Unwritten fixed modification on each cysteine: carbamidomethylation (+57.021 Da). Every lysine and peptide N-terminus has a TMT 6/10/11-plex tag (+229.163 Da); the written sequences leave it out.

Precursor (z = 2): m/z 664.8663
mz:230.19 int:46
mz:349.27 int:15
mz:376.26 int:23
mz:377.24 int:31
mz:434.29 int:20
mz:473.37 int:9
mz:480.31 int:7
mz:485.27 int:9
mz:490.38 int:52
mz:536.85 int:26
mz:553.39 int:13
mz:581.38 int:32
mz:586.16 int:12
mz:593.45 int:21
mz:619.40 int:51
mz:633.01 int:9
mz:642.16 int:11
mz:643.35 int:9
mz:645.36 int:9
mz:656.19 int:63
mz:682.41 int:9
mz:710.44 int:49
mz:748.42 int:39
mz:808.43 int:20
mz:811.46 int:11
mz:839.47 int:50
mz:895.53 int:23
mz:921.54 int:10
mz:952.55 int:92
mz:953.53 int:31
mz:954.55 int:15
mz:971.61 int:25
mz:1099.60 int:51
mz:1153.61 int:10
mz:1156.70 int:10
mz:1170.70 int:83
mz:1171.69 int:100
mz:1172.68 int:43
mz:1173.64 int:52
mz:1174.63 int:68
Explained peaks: 349.27 (a1) | 376.26 (y1) | 377.24 (b1) | 434.29 (b2) | 473.37 (y2-NH3) | 490.38 (y2) | 553.39 (a3) | 581.38 (b3) | 619.40 (y3) | 656.19 (p-H2O 2+) | 682.41 (a4) | 710.44 (b4) | 748.42 (y4) | 811.46 (a5) | 839.47 (b5) | 895.53 (y5) | 952.55 (y6)
Top hit: FGFEENK, confident
Chemical formula: C56[13C]8H95N11[15N]2O17
Precursor error: +0.2 ppm
Share of listed intensity explained: 46%
Backbone bonds with an ion: 6 of 6

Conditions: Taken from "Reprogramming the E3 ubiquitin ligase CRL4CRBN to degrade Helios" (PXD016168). The biological material was derived from Homo sapiens. Conditions of this sample: run type: fraction series; strain: Jurkat; material: cells; health: T-cell acute lymphoblastic leukemia cell line; time: 4 hours; tmt channels: vehicle (DMSO) x3, ALV1 1 µM, ALV2 1 µM; fraction: 22. The sample was digested using trypsin. Fragmentation was carried out by CID, with Orbitrap Fusion Lumos as the instrument. The fragment scans are low resolution (about ±0.5 m/z).